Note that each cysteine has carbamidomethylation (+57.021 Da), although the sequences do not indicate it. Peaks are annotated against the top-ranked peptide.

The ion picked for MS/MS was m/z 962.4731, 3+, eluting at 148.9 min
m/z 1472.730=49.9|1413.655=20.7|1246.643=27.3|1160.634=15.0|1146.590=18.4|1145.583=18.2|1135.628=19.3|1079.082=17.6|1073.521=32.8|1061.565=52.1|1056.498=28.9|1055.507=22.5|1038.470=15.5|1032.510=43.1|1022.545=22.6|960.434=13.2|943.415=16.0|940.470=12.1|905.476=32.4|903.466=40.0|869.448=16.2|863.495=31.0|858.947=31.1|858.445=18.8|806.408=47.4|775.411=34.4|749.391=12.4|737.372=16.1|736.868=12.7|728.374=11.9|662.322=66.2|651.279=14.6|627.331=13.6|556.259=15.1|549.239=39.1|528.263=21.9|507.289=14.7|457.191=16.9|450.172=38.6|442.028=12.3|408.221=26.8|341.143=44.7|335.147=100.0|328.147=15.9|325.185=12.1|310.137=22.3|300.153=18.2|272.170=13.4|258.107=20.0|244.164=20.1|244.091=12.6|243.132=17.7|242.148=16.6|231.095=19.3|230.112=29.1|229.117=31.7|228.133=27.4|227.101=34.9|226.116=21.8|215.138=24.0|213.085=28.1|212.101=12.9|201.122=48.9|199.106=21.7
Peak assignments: y2 +CR = 335.15; y3 +D = 450.17; y4 +V = 549.24; y5 +L = 662.32; y6 +I = 775.41; y7 +Q = 903.47; y8 +E = 1032.51; y9 +L = 1145.58; y10 +T = 1246.64; y12 +PE = 1472.73; y12^2+ = 736.87; b3 +EGL = 300.15; b9 = 960.43; b10 +L = 1073.52; b13 +PDQ = 1413.66; b9-NH3 = 943.42; b10-H2O = 1055.51; b10-NH3 = 1056.50; int. PET-H2O = 310.14; int. NLP = 325.19; int. PET = 328.15; int. PDQ = 341.14; y12^2+ 13C = 737.37; y9 13C = 1146.59
Candidates:
#1 EGLDGFNLNLPDQPETLEQILVDCR: 99%
Molecular formula: C124H197N33O44S
Theoretical neutral mass: 2884.3913 Da
Matched intensity: 46%
Backbone bonds with an ion: 13 of 24
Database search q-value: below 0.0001
Protein: Glutamate decarboxylase 3 (gad3, A0A671VKH2)
Position in protein: 91-115
Precursor neutral mass: 2884.397 Da
Stretches of unproven order: E1-L3, D4-N9, P11-Q13, P14-E15, C24-R25
Another precursor seems to contribute: TEFCLFTAQEDLETMQAYAQVFNK (3+), giving b2 = 231.10; y3 = 408.22; y4 = 507.29; b5 = 651.28; y7 = 869.45

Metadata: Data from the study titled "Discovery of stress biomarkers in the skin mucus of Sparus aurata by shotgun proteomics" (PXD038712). The origin of the sample is Sparus aurata. Sample details: material: skin mucus; treatment: hypoxia. Digestion enzyme: trypsin. Spectra from Q Exactive.